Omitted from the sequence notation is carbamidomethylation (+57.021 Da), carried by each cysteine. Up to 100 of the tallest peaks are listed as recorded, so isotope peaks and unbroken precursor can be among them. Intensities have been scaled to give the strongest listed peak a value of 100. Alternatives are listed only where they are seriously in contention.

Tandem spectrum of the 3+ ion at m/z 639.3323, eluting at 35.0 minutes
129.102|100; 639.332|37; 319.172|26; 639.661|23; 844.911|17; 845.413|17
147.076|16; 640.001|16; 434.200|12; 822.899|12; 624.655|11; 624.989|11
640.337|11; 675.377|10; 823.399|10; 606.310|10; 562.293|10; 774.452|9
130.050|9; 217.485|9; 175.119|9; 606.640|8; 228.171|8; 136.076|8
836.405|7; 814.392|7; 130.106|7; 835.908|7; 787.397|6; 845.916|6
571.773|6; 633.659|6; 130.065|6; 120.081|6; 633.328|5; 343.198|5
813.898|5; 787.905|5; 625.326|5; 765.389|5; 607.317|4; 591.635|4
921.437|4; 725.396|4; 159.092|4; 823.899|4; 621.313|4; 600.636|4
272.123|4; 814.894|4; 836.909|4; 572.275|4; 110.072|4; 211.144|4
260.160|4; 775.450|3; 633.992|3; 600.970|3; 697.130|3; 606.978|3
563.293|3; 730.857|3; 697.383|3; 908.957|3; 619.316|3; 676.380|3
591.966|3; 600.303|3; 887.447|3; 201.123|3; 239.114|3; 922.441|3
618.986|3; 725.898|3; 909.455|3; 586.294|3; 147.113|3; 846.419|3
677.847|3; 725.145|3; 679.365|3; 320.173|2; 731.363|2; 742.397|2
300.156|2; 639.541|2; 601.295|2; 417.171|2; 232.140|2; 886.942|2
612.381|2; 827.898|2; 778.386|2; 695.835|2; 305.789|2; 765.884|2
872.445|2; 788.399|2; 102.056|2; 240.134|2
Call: unknown

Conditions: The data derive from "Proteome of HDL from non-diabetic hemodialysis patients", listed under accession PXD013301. This one is from Homo sapiens. Recorded for this sample: material: HDL from plasma; clinical group: hemodialysis, non-diabetic. Cleaved with trypsin. Which instrument? Q Exactive.